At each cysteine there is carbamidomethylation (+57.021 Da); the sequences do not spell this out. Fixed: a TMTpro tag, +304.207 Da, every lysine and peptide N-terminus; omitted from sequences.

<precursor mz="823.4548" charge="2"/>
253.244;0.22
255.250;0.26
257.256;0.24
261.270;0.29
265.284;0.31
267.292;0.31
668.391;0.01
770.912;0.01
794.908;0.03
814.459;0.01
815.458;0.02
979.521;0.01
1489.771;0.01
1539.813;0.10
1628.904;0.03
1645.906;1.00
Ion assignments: 814.46 = parent-18(2+), 979.52 = b(7), 1645.91 = parent
Best candidate: NAGSLTMSEK (confidence 60%); alternatively something unlisted (confidence 40%)

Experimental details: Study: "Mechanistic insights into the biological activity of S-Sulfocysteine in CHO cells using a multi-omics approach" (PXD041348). The sample is from Cricetulus griseus. Experimental condition: run type: fraction series; strain: CHO-K1 GS; material: cells; extract: tryptic peptides, high pH reversed-phase fraction; fraction: fraction 3. Protease: trypsin. Source instrument: timsTOF Pro.